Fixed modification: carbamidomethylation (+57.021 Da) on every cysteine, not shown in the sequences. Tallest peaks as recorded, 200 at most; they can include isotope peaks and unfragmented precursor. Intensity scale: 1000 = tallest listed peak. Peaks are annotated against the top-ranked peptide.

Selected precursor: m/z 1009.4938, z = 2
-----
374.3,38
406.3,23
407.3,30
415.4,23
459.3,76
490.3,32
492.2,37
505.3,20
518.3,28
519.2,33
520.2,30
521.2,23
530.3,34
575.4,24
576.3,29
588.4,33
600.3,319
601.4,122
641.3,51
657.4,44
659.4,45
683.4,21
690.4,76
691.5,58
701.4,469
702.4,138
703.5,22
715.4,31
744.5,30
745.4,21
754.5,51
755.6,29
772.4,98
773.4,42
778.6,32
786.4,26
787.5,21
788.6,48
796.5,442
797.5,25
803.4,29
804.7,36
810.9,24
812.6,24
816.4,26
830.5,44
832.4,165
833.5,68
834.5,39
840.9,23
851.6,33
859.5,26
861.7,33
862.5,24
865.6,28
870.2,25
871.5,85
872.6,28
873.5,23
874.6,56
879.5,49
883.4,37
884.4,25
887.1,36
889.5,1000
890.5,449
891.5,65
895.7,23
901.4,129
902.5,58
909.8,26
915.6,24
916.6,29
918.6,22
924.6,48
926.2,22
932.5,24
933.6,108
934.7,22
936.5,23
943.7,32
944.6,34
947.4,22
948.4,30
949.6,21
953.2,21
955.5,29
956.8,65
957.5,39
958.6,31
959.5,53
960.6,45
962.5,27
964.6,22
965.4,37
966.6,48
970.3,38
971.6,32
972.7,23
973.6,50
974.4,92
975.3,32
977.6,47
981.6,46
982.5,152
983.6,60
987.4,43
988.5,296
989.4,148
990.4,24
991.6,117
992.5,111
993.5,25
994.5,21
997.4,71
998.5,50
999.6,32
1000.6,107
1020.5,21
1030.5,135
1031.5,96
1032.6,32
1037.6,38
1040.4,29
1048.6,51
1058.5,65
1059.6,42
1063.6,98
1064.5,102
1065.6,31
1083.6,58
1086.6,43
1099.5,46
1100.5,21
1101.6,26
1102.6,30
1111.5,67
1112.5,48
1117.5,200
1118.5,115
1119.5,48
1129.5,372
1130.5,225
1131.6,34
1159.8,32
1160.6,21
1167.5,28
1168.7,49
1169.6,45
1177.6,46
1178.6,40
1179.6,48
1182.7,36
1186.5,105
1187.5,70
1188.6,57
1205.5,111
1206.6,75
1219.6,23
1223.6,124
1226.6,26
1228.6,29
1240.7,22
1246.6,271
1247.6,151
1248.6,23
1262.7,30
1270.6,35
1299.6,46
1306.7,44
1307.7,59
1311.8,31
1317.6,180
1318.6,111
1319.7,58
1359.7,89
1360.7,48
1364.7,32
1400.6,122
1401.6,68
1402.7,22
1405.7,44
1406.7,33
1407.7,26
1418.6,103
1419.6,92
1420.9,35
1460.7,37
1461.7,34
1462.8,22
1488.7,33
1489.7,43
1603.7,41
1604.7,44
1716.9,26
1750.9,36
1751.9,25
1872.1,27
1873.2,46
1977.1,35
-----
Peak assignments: 374.3 y4 | 600.3 y6 +PE | 701.4 y7 +T | 832.4 y8 +M | 889.5 y9 +G | 988.5 y10 +V | 1117.5 y11 +E | 1246.6 y12 +E | 1359.7 y13 +L | 1488.7 y14 +E | 1603.7 y15 +D | 1750.9 y16 +F | 974.4 y18++ +PV | 530.3 b5 | 659.4 b6 +E | 772.4 b7 +L | 901.4 b8 +E | 1030.5 b9 +E | 1129.5 b10 +V | 1186.5 b11 +G | 1317.6 b12 +M | 1418.6 b13 +T | 871.5 y9-H2O | 1099.5 y11-H2O | 1228.6 y12-H2O | 641.3 b6-H2O | 883.4 b8-H2O | 1111.5 b10-H2O | 1299.6 b12-H2O | 1400.6 b13-H2O | 1000.6 prec-H2O++ | 601.4 y6 M+1 | 702.4 y7 M+1 | 773.4 b7 M+1 | 833.5 y8 M+1 | 872.6 y9-H2O M+1 | 884.4 b8-H2O M+1 | 890.5 y9 M+1 | 902.5 b8 M+1 | 989.4 y10 M+1 | 1031.5 b9 M+1 | 1112.5 b10-H2O M+1 | 1118.5 y11 M+1 | 1130.5 b10 M+1 | 1187.5 b11 M+1 | 1247.6 y12 M+1 | 1318.6 b12 M+1 | 1360.7 y13 M+1 | 1401.6 b13-H2O M+1 | 1419.6 b13 M+1 | 1604.7 y15 M+1 | 1751.9 y16 M+1
Likeliest peptide: APVFDELEEVGMTPEGGLK
How sure: 99%
Also possible: nothing close
Explained intensity: 53%; Cleavages seen: 13 of 18; Neutral mass: 2016.973 Da; Residues the ladder does not order: P2-V3, P14-E15, G16-K19

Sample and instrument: Taxon: Magallana gigas. Sample details: material: gill mitochondria; extract: phosphoprotein-enriched mitochondrial proteins. Proteolytic enzyme: trypsin. Fragment tolerance: 0.5 m/z.